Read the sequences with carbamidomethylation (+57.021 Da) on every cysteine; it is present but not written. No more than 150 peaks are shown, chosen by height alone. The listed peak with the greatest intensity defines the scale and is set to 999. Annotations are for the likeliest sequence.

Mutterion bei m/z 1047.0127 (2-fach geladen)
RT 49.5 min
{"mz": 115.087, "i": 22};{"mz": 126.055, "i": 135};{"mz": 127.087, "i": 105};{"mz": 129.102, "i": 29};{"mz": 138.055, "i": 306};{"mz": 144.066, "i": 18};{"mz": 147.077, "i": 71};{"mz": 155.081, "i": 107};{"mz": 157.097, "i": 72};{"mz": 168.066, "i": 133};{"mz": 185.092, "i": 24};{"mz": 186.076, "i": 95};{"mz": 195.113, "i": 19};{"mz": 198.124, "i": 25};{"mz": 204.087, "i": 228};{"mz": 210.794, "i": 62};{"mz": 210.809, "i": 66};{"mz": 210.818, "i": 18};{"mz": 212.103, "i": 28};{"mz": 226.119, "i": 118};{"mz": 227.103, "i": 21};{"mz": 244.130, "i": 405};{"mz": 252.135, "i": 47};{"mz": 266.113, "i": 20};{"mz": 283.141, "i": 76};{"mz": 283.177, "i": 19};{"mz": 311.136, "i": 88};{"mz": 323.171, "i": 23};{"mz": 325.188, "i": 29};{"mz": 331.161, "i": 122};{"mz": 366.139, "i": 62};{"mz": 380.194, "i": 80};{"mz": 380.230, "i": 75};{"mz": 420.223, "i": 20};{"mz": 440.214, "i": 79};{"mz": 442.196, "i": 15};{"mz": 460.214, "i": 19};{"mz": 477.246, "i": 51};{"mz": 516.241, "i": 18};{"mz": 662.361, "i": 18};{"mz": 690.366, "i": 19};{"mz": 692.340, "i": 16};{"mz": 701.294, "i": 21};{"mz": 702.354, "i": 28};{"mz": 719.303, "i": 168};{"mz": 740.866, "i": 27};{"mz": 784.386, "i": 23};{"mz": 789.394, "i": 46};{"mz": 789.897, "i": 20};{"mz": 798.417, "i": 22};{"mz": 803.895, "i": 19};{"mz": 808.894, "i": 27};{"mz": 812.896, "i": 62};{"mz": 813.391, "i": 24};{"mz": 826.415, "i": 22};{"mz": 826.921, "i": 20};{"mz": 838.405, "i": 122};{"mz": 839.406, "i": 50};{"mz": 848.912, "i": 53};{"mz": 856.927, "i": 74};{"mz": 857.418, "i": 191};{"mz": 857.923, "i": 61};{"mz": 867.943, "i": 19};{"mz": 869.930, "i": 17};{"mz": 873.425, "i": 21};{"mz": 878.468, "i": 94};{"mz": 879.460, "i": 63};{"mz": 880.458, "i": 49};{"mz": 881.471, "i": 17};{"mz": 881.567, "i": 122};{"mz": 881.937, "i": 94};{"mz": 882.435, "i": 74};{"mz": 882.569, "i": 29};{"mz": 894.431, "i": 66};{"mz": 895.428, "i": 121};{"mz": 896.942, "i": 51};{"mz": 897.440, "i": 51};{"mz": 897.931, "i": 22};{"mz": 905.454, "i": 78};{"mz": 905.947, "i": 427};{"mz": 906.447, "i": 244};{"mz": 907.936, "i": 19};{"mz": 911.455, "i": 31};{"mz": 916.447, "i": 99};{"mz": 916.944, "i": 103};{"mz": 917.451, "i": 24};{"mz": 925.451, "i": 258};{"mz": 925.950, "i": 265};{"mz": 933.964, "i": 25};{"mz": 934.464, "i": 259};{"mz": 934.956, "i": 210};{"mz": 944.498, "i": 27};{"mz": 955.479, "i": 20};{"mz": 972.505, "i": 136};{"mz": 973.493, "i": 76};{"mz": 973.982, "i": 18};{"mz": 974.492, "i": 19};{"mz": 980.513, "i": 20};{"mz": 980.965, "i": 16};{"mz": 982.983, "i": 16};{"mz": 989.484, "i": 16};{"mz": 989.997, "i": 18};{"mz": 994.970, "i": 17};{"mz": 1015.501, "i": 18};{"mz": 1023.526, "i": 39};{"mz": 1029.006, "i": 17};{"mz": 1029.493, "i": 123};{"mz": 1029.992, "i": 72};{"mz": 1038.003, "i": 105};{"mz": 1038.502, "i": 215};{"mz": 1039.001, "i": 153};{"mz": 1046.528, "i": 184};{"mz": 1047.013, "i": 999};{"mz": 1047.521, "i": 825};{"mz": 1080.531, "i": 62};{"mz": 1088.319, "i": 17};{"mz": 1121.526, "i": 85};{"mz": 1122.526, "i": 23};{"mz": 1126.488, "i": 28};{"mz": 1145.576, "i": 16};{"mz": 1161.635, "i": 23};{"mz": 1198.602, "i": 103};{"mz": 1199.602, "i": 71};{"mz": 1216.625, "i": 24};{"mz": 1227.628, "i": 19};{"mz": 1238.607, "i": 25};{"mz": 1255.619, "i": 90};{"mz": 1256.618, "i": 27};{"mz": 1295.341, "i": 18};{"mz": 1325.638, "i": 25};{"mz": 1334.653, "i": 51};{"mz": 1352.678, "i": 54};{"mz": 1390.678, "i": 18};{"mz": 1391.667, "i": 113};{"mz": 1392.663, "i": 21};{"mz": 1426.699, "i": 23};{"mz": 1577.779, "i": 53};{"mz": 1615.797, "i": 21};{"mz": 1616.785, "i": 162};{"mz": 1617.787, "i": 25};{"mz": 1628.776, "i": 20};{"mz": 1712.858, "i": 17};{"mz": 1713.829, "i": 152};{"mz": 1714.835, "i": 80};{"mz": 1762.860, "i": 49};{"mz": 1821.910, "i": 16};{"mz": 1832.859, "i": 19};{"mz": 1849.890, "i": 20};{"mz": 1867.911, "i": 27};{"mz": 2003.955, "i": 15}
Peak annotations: {"127.09": "internal GP-CO", "147.08": "y1", "155.08": "internal GP", "157.10": "internal SP-CO", "185.09": "internal SP", "195.11": "internal PP", "198.12": "a2", "226.12": "b2", "227.10": "y2-NH3", "244.13": "y2", "252.14": "internal GPP", "266.11": "b3-NH3", "283.14": "b3", "323.17": "internal PPQ", "331.16": "y3", "380.19": "b4", "420.22": "internal PPPQ", "442.20": "y4-NH3", "460.21": "b5-NH3", "477.25": "b5", "516.24": "y5", "702.35": "b7", "789.39": "b16++", "789.90": "b16++ M+1", "808.89": "y16++", "838.41": "y8", "839.41": "y8 M+1", "848.91": "y17-NH3++", "857.42": "y17++", "857.92": "y17++ M+1", "873.43": "b18-NH3++", "881.94": "b18++", "882.44": "b18++ M+1", "895.43": "y9", "896.94": "y18-H2O++", "897.44": "y18-H2O++ M+1", "905.95": "y18++", "906.45": "y18++ M+1", "916.45": "b19-H2O++", "916.94": "b19-H2O++ M+1", "917.45": "b19-H2O++ M+2", "925.45": "b19++", "925.95": "b19++ M+1", "934.46": "y19++", "955.48": "b10-NH3", "972.51": "b10", "973.98": "b20++", "974.49": "b20++ M+1", "989.48": "y20-H2O++", "1038.00": "p-H2O++", "1038.50": "p-NH3++", "1039.00": "p-NH3++ M+1", "1047.01": "p++", "1047.52": "p++ M+1", "1121.53": "y11", "1122.53": "y11 M+1", "1198.60": "b12", "1199.60": "b12 M+1", "1227.63": "a13", "1238.61": "b13-NH3", "1255.62": "b13", "1256.62": "b13 M+1", "1334.65": "y13", "1352.68": "b14", "1391.67": "y14", "1392.66": "y14 M+1", "1577.78": "b16", "1616.79": "y16", "1617.79": "y16 M+1", "1713.83": "y17", "1714.84": "y17 M+1", "1762.86": "b18", "1821.91": "a19", "1832.86": "b19-NH3", "1849.89": "b19", "1867.91": "y19"}
Match: PQGPPPQGGRPQ(deam)GPPQGQSPQ
Conf.: 99%
Next best: none in contention
Formula: C89H137N29O30
Precursor mass error: +1.1 ppm
Order not fixed by the main ion series: P1-Q2, P6-Q7, G9-R10, P11-Q12, P15-Q16, G17-Q18

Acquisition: This sample is of Homo sapiens origin. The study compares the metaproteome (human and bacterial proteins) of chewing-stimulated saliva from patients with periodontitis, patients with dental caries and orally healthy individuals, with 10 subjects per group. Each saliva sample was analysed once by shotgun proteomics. Sample details: material: stimulated saliva; extract: LysC and trypsin digest; method: nano-LC C18 reversed phase, Q Exactive HF, top12 DDA HCD. Fragmentation = HCD.